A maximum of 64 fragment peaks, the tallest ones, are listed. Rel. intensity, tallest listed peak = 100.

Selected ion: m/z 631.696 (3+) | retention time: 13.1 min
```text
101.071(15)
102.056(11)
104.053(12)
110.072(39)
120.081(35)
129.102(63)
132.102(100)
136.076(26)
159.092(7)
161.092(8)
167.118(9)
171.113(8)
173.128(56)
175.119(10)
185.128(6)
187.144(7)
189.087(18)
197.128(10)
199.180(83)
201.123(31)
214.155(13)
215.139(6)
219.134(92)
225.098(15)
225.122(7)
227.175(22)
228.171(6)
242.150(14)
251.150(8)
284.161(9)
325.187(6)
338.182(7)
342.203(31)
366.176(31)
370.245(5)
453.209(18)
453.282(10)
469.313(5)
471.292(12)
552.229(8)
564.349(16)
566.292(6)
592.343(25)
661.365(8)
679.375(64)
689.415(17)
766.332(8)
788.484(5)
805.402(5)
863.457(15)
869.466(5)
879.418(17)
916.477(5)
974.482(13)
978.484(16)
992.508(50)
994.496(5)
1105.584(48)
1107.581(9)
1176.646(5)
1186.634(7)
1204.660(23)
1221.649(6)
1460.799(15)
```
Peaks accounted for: 132.102 -> y1, 219.134 -> y2, 689.415 -> y6, 788.484 -> y7, 227.175 -> b2, 342.203 -> b3, 592.343 -> b5, 679.375 -> b6, 863.457 -> b8, 992.508 -> b9, 1105.584 -> b10, 1204.660 -> b11, 1460.799 -> b13, 201.123 -> y2-18, 661.365 -> b6-18, 974.482 -> b9-18, 1186.634 -> b11-18, 199.180 -> a2, 564.349 -> a5, 161.092 -> int(TS-28), 187.144 -> int(IT-28), 189.087 -> int(TS), 197.128 -> int(IT-18), 214.155 -> int(QI-28), 215.139 -> int(IT), 225.098 -> int(HS), 228.171 -> int(VK), 242.150 -> int(QI), 251.150 -> int(LH), 338.182 -> int(LHS), 366.176 -> int(DLH), 370.245 -> int(KQI), 453.209 -> int(DLHS), 469.313 -> int(IVKQ), 471.292 -> int(KQIT), 101.071 -> imm. Q, 102.056 -> imm. E, 110.072 -> imm. H
Possible identities:
  LIDLHSPSEIVKQITSI (confident)
Modified residues: none
Backbone bonds with an ion: 11 of 16
Protein's organism: Mus musculus
Precursor neutral mass: 1892.066 Da

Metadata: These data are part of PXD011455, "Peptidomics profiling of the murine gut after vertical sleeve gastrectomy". Source organism: Mus musculus. The study asks whether raised plasma GLP-1 and PYY after bariatric surgery come from changes in gut hormone production. Peptides were profiled in stomach, intestinal regions and pancreas of mice after vertical sleeve gastrectomy or sham surgery. Experimental condition: extract: 80% acetonitrile supernatant, HLB solid phase extraction, reduced and alkylated peptides. No enzymatic digestion preceded the measurement of these peptides. The data come from Q Exactive.